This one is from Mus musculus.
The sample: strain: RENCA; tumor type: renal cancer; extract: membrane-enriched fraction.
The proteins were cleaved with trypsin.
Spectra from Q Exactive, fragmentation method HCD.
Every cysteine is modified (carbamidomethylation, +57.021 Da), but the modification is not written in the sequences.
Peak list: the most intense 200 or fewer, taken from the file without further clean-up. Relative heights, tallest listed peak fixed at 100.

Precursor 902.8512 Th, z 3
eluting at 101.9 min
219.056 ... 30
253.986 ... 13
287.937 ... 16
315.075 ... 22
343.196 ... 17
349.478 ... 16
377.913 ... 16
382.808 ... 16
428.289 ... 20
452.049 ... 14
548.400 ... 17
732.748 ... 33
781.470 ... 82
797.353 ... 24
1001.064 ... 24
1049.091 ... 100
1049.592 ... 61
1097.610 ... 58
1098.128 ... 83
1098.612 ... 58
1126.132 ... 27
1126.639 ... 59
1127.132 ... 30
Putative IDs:
1) LTAGLGPPPTAAAGLDAAGPLLPGRPQVK 60%
Neutral mass: 2705.532 Da
Assignments: 343.196 = b4, 781.470 = y7, 1049.091 = y22²⁺, 1049.592 = y22²⁺+i, 1097.610 = y23²⁺, 1126.132 = y24²⁺, 1126.639 = y24²⁺+i, 1127.132 = y24²⁺+2i